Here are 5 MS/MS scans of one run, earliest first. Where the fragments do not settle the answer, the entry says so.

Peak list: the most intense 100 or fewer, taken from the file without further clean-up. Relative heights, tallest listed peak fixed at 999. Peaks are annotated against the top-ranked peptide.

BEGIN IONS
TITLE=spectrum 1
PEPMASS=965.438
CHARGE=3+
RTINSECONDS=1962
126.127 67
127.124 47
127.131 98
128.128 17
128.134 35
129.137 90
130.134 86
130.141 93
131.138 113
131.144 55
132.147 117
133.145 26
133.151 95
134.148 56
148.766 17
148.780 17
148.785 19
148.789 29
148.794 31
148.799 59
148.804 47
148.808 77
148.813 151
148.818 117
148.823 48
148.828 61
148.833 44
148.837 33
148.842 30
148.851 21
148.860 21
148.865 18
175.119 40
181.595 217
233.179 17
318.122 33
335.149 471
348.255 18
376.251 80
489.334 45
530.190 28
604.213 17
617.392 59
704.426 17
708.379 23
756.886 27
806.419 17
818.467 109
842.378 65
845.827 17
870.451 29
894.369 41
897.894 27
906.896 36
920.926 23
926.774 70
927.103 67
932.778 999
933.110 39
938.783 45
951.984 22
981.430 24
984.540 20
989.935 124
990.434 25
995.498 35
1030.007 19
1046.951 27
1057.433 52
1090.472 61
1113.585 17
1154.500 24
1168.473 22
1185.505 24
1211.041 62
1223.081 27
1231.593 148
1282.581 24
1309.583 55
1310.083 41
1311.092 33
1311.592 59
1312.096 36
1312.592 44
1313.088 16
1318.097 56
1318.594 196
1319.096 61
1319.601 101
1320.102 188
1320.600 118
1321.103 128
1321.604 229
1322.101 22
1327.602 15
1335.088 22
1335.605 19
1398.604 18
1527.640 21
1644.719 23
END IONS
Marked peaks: 126.13 reporter | 127.12 reporter | 127.13 reporter | 128.13 reporter | 128.13 reporter | 129.14 reporter | 130.13 reporter | 130.14 reporter | 131.14 reporter | 131.14 reporter | 132.15 reporter | 133.15 reporter | 133.15 reporter | 134.15 reporter | 175.12 y1+ | 318.12 y2-NH3+ | 335.15 y2+ | 348.26 a1+ | 376.25 b1+ | 489.33 b2+ | 604.21 y5-NH3+ | 617.39 b3+ | 704.43 b4+ | 756.89 b11-H3PO4++ | 806.42 b12-H3PO4++ | 818.47 b5+ | 842.38 y14++ | 870.45 b13-H3PO4++ | 894.37 y8+ | 897.89 y15-H2O++ | 906.90 y15++ | 932.78 parent-H3PO4+++ | 933.11 parent-H3PO4+++ isotope | 951.98 b14-H3PO4++ | 984.54 b7-H3PO4+ | 989.94 y17-H3PO4++ | 990.43 y17-H3PO4++ isotope | 995.50 b15-H3PO4++ | 1046.95 y18-H3PO4++ | 1057.43 y9+ | 1090.47 y19-H3PO4++ | 1113.59 b8-H3PO4+ | 1154.50 y20-H3PO4++ | 1168.47 y10-NH3+ | 1211.04 y21-H3PO4++ | 1231.59 b20-H3PO4++ | 1398.60 y12+ | 1527.64 y13+
Candidates, best first:
- [TMTpro]-ALQSNPS[Phospho]ERENVQYSSVNGDC[Carbamidomethyl]R, high, 99%

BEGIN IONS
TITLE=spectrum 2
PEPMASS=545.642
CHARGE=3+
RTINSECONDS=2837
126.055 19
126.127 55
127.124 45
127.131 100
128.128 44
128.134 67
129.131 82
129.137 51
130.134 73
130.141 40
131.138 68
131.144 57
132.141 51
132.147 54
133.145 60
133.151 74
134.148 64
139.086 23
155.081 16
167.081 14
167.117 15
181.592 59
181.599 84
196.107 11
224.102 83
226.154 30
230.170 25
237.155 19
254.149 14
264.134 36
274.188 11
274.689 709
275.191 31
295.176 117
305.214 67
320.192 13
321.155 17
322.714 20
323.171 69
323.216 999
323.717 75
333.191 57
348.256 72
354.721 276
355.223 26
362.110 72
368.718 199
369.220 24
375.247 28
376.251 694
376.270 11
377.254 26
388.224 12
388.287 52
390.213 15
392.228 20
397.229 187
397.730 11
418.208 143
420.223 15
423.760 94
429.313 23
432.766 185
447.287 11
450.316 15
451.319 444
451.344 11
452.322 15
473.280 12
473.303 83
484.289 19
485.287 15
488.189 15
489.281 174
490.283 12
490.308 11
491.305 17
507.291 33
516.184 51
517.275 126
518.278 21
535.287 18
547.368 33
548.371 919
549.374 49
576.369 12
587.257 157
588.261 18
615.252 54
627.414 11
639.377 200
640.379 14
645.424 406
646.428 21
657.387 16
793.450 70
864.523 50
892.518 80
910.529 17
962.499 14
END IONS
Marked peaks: 126.13 reporter | 127.12 reporter | 127.13 reporter | 128.13 reporter | 128.13 reporter | 129.13 reporter | 129.14 reporter | 130.13 reporter | 130.14 reporter | 131.14 reporter | 131.14 reporter | 132.14 reporter | 132.15 reporter | 133.15 reporter | 133.15 reporter | 134.15 reporter | 155.08 int. PG | 254.15 int. PGV | 274.69 y2++ | 275.19 y2++ isotope | 305.21 whole tag | 323.22 y3++ | 323.72 y3++ isotope | 348.26 a1+ | 362.11 int. PPS[Phospho] | 376.25 b1+ | 377.25 b1+ isotope | 451.32 y1+ | 452.32 y1+ isotope | 473.30 b2+ | 516.18 int. PPS[Phospho]PG | 548.37 y2+ | 549.37 y2+ isotope | 615.25 int. PPS[Phospho]PGV | 627.41 y3-H2O+ | 639.38 b4-H3PO4+ | 640.38 b4-H3PO4+ isotope | 645.42 y3+ | 646.43 y3+ isotope | 793.45 b6-H3PO4+ | 892.52 b7-H3PO4+
Candidates, best first:
- [TMTpro]-APPS[Phospho]PGVPPK[TMTpro], high, 99%

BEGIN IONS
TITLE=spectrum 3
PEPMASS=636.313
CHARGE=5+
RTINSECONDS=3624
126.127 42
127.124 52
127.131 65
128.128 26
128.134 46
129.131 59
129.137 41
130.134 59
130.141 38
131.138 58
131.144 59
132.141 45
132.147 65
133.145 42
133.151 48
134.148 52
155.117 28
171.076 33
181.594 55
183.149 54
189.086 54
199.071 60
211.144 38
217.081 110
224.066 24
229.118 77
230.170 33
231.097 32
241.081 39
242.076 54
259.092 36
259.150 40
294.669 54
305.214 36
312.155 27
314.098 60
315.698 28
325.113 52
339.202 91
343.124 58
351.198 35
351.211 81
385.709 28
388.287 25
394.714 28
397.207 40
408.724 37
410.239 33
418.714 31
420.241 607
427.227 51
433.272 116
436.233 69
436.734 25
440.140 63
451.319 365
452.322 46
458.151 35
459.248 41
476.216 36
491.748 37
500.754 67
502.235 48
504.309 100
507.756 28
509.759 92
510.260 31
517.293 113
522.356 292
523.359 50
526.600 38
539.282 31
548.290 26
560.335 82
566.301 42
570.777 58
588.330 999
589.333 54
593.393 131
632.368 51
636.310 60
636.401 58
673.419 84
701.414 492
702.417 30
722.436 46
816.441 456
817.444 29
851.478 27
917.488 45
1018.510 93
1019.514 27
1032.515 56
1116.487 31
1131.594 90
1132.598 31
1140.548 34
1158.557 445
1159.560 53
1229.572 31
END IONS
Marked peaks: 126.13 reporter | 127.12 reporter | 127.13 reporter | 128.13 reporter | 128.13 reporter | 129.13 reporter | 129.14 reporter | 130.13 reporter | 130.14 reporter | 131.14 reporter | 131.14 reporter | 132.14 reporter | 132.15 reporter | 133.15 reporter | 133.15 reporter | 134.15 reporter | 305.21 whole tag | 433.27 b1+ | 451.32 y1+ | 452.32 y1+ isotope | 504.31 b2+ | 522.36 y2+ | 523.36 y2+ isotope | 593.39 y3+ | 632.37 b3+ | 636.31 parent^5 | 722.44 y4+ | 851.48 y5+ | 1018.51 b7-H3PO4+ | 1019.51 b7-H3PO4+ isotope | 1116.49 b7+ | 1131.59 b8-H3PO4+ | 1132.60 b8-H3PO4+ isotope | 1229.57 b8+
Candidates, best first:
- [TMTpro]-QAQS[Phospho]STEIPLQAESGQGTEEEAAK[TMTpro], fairly high, 90%
- [TMTpro]-QAQSS[Phospho]TEIPLQAESGQGTEEEAAK[TMTpro], very low, 5%
These differ only in where the modification sits.

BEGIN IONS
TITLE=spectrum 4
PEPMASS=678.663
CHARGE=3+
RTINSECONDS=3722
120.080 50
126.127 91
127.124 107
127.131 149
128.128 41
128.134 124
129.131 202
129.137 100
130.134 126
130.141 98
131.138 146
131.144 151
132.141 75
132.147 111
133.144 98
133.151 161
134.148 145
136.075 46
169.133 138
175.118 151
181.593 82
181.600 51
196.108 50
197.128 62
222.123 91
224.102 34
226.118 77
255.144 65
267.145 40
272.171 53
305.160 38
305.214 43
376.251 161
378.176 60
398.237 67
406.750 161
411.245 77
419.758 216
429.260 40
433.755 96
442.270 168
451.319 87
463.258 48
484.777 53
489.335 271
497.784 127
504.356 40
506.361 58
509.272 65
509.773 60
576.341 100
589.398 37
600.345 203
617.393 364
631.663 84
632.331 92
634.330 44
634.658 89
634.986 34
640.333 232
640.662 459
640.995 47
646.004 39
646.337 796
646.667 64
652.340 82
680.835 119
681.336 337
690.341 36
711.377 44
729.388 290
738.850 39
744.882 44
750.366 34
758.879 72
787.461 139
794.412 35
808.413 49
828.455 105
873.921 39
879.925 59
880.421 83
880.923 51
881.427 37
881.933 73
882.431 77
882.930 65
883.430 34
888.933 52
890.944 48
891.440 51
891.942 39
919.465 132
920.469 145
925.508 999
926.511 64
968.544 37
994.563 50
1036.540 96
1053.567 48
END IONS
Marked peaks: 120.08 imm(F) | 126.13 reporter | 127.12 reporter | 127.13 reporter | 128.13 reporter | 128.13 reporter | 129.13 reporter | 129.14 reporter | 130.13 reporter | 130.14 reporter | 131.14 reporter | 131.14 reporter | 132.14 reporter | 132.15 reporter | 133.14 reporter | 133.15 reporter | 134.15 reporter | 136.08 imm(Y) | 175.12 y1+ | 305.16 y2-NH3+ | 305.21 whole tag | 509.27 b6-H3PO4++ | 509.77 b6-H3PO4++ isotope | 576.34 b2+ | 646.00 parent-H3PO4+++ | 680.84 y11-H3PO4++ | 919.47 y7+ | 920.47 y7+ isotope
Candidates, best first:
- [TMTpro]-RDS[Phospho]RTDTFSYVFR, fairly high, 85%
- [TMTpro]-RDSRT[Phospho]DTFSYVFR, very low, 10%
These differ only in where the modification sits.

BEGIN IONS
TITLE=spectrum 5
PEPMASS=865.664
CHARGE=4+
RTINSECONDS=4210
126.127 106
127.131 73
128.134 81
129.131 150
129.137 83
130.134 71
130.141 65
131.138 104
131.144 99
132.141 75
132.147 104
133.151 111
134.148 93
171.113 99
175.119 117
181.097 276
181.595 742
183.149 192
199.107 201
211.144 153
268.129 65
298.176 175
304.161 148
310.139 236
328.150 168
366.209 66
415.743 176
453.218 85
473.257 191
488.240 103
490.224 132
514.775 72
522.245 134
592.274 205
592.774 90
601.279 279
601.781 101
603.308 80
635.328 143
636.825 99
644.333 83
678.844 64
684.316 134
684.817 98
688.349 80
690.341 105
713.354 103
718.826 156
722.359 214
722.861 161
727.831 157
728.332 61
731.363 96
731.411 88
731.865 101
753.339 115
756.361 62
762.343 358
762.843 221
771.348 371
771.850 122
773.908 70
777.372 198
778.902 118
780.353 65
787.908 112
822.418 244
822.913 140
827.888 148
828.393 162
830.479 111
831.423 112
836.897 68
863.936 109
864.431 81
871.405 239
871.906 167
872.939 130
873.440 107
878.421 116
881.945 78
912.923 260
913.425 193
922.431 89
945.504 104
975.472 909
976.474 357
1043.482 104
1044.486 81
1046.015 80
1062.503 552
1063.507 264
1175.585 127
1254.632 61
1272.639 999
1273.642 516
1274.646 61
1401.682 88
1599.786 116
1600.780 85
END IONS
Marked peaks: 126.13 reporter | 127.13 reporter | 128.13 reporter | 129.13 reporter | 129.14 reporter | 130.13 reporter | 130.14 reporter | 131.14 reporter | 131.14 reporter | 132.14 reporter | 132.15 reporter | 133.15 reporter | 134.15 reporter | 171.11 int. LG | 175.12 y1+ | 181.10 int. TP-H2O | 183.15 int. PL-CO | 199.11 int. TP | 211.14 int. PL | 298.18 int. PLS | 304.16 y2+ | 310.14 int. PTE-H2O | 328.15 int. PTE | 366.21 b4-H3PO4++ | 415.74 b5-H3PO4++ | 473.26 b6-H3PO4++ | 488.24 y9++ | 490.22 y4+ | 522.25 b6++ | 592.27 b8-H2O++ | 592.77 b8-H2O++ isotope | 601.28 b8++ | 601.78 b8++ isotope | 603.31 y5+ | 636.83 y12++ | 644.33 b10-H3PO4++ | 684.32 b10-H2O++ | 684.82 b10-H2O++ isotope | 690.34 y6+ | 727.83 b11-H2O++ | 728.33 b11-H2O++ isotope | 731.36 b12-H3PO4++ | 731.41 b4-H3PO4+ | 731.87 b12-H3PO4++ isotope | 771.35 b12-H2O++ | 771.85 b12-H2O++ isotope | 777.37 y7+ | 780.35 b12++ | 787.91 b13-H3PO4++ | 827.89 b13-H2O++ | 828.39 b13-H2O++ isotope | 830.48 b5-H3PO4+ | 831.42 b14-H3PO4++ | 836.90 b13++ | 871.41 b14-H2O++ | 871.91 b14-H2O++ isotope | 878.42 y8+ | 881.95 b15-H3PO4++ | 945.50 b6-H3PO4+ | 975.47 y9+ | 976.47 y9+ isotope | 1043.48 b6+ | 1044.49 b6+ isotope | 1062.50 y10+ | 1063.51 y10+ isotope | 1175.59 y11+ | 1254.63 y12-H2O+ | 1272.64 y12+ | 1273.64 y12+ isotope | 1274.65 y12+ 2nd isotope | 1401.68 y13+ | 1599.79 y15+ | 1600.78 y15+ isotope
Candidates, best first:
- [TMTpro]-RSNS[Phospho]VDTGPSSSLSTPTEPLSPTSSLGEER, medium, 70%
- [TMTpro]-RS[Phospho]NSVDTGPSSSLSTPTEPLSPTSSLGEER, very low, 30%
These differ only in where the modification sits.

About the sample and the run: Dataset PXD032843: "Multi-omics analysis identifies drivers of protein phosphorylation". This sample is of Mus musculus origin. Proteolysis was carried out with trypsin. The fragments were produced by HCD.